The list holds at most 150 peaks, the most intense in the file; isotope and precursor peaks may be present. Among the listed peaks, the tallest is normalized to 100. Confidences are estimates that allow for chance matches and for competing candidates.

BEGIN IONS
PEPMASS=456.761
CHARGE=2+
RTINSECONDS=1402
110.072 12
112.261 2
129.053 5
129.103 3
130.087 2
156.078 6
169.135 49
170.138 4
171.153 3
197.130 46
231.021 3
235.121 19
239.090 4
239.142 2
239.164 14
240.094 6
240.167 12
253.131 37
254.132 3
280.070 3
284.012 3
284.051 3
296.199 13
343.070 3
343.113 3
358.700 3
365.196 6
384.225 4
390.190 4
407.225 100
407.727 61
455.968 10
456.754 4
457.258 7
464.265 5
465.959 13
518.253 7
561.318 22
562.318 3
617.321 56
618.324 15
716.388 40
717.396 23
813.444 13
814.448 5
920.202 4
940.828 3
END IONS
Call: VPVVQHPH
Probability: 99%
Monoisotopic mass: 911.4977 Da | Measured neutral mass: 911.507 Da
Identified fragments: imm H at 110.07, y1 at 156.08, a2 at 169.14, a2+i at 170.14, b2 at 197.13, y2-H2O at 235.12, y2 at 253.13, y2+i at 254.13, b3 at 296.20, y6^2 at 358.70, int(VQH) at 365.20, y3 at 390.19, y7^2 at 407.23, y7^2+i at 407.73, int(VVQH) at 464.27, y4 at 518.25, int(PVVQH) at 561.32, int(PVVQH)+i at 562.32, y5 at 617.32, y5+i at 618.32, y6 at 716.39, y6+i at 717.40, y7 at 813.44, y7+i at 814.45

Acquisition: Source organism: Homo sapiens. Fragmentation by HCD.